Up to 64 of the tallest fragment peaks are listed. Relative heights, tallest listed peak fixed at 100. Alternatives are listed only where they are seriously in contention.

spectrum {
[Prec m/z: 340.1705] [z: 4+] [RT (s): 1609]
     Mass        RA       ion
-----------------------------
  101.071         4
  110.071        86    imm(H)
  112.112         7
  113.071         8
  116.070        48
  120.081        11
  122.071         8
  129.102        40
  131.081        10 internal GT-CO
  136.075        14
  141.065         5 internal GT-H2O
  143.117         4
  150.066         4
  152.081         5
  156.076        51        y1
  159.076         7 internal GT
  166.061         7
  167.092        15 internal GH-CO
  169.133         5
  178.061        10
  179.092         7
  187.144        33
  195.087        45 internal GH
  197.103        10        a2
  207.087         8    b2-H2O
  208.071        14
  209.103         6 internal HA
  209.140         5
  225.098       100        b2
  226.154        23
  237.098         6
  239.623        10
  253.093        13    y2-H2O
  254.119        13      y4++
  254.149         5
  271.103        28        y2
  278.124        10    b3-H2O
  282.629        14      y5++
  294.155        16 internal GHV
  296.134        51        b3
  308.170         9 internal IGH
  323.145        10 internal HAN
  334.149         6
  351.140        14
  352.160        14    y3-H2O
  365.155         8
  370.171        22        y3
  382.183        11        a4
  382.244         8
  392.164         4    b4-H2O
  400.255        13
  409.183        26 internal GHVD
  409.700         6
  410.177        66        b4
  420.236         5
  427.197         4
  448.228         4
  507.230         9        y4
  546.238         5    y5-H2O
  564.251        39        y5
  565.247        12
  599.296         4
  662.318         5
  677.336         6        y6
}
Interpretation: SHANIGTIGHVDH [confident, 99%]
Share of listed intensity explained: 66% | Cleavages seen: 9 of 12 | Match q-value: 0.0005 | Species: Bacillus subtilis | Termini: one end was not made by the enzyme | Order not shown by the fragments: S1-H2, I5-T7

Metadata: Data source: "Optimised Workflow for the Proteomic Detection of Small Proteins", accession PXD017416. Sample organism: Bacillus subtilis subsp. subtilis str. 168. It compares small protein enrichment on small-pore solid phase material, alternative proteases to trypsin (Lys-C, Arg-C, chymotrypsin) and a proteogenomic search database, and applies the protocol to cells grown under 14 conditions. Recorded for this sample: strain: 168 trp+; material: cells (intracellular proteins); extract: Lys-C digest; method: Q Exactive, HCD. The digest was prepared with trypsin. Fragmentation was carried out by HCD.